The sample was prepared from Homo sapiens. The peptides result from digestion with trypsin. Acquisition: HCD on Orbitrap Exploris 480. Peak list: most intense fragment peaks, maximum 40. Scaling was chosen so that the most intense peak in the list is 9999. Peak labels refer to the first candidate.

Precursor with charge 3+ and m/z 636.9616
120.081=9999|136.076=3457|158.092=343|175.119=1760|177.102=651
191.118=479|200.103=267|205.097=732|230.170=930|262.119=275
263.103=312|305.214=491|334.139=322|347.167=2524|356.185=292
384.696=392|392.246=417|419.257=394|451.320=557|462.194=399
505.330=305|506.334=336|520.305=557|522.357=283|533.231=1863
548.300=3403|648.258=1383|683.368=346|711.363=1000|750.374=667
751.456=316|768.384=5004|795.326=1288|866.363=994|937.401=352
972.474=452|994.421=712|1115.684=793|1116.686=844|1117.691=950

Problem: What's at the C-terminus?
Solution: The residue is arginine (R).

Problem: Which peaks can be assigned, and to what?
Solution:
175.119  y1+ +R
347.167  y3+ +GD
462.194  y4+ +D
533.231  y5+ +A
648.258  y6+ +D
795.326  y7+ +F
866.363  y8+ +A
937.401  y9+ +A
994.421  y10+ +G
419.257  b2+ +(tmtpro)-GG
548.300  b3+ +E
711.363  b4+ +Y
768.384  b5+ +G
972.474  b7+ +FG
158.092  y1-NH3+
750.374  b5-H2O+
520.305  a3+
683.368  a4+
177.102  int(GF-CO)
200.103  int(GAA)
205.097  int(GF)
262.119  int(GFG)
263.103  int(FD)
334.139  int(AFD)
120.081  immonium F
136.076  immonium Y
305.214  whole tag

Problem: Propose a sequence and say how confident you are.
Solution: (tmtpro)-GGEYGFGAAFDADGDR (0.99)

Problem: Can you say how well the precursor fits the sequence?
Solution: The m/z calculates to 636.9610, so the error is +1.0 ppm.

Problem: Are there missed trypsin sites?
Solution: None present.